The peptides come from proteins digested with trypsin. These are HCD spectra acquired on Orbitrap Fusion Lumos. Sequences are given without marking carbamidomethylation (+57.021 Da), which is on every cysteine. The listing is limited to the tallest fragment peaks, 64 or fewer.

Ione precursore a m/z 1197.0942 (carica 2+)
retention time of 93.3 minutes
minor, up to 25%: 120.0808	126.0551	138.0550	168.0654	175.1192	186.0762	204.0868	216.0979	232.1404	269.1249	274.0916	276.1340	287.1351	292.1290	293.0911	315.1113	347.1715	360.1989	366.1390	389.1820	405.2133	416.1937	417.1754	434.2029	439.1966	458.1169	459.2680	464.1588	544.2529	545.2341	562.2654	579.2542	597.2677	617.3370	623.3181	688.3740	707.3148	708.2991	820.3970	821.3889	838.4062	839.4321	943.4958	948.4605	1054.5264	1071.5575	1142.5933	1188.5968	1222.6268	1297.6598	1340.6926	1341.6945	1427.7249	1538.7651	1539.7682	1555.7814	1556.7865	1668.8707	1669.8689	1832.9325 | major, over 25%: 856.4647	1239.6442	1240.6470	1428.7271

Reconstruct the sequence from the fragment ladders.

The precursor at m/z 1197.0942, charge 2+, has a neutral mass of 2392.174 Da.

y ladder as read from the C-terminus, with water plus a proton (19.018) as the base:
y1 175.1192: +156.1014 = R
y2 232.1404: +57.0212 = G
y3 360.1989: +128.0585 = Q
y4 459.2680: +99.0691 = V
y6 617.3370: +158.0690 = a gap that may be A + S, or G + T (this step gives no order)
y7 688.3740: +71.0370 = A
y9 856.4647: +168.0907 = a gap that may be A + P (this step gives no order)
y10 943.4958: +87.0311 = S
y11 1071.5575: +128.0617 = Q
y12 1142.5933: +71.0358 = A
y13 1239.6442: +97.0509 = P
y14 1340.6926: +101.0484 = T
y15 1427.7249: +87.0323 = S
y16 1555.7814: +128.0565 = Q
y17 1668.8707: +113.0893 = L/I
Final y -> MH+: 724.31 = a gap, not read here

b-ion series, N-terminus onward, starting at 1.007 (a proton):
b2 216.0979: +215.0906 = a gap that may be N + T, or Q + S (this step gives no order)
b3 287.1351: +71.0372 = A
b4 434.2029: +147.0678 = F
b5 562.2654: +128.0625 = Q
b7 838.4062: +276.1408 = a gap that may be L/I + Y (this step gives no order)

Across the two ladders, b 562.2654 to the complement of y 1668.8707: 163.05 = Y

From these steps alone: [215.0906 Da]AFQYLQSTPAQS[168.0907 Da]A[158.0690 Da]VQGR. L = Leu or Ile.

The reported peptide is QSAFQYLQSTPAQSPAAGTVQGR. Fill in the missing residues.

215.0906: QS, 215.091 by calculation
168.0907: PA, 168.090 by calculation
158.0690: GT, 158.069 by calculation
The whole peptide comes to 2392.177 Da, against 2392.174 measured.

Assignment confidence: almost certain
Annotation:
immonium F: 120.0808
y1: 175.1192
b2: 216.0979
y2: 232.1404
b3-H2O: 269.1249
internal FQ: 276.1340
b3: 287.1351
internal QY: 292.1290
internal AFQ: 347.1715
y3: 360.1989
internal QYL: 405.2133
b4-H2O: 416.1937
b4-NH3: 417.1754
b4: 434.2029
internal FQY: 439.1966
y4: 459.2680
b5-H2O: 544.2529
b5-NH3: 545.2341
b5: 562.2654
y6: 617.3370
y7: 688.3740
b6-H2O: 707.3148
b6-NH3: 708.2991
b7-H2O: 820.3970
b7-NH3: 821.3889
b7: 838.4062
y9-NH3: 839.4321
y9: 856.4647
y10: 943.4958
b8-H2O: 948.4605
y11-NH3: 1054.5264
y11: 1071.5575
y12: 1142.5933
y13-NH3: 1222.6268
y13: 1239.6442
y13 isotope: 1240.6470
y14: 1340.6926
y14 isotope: 1341.6945
y15: 1427.7249
y15 isotope: 1428.7271
y16-NH3: 1538.7651
y16-NH3 isotope: 1539.7682
y16: 1555.7814
y16 isotope: 1556.7865
y17: 1668.8707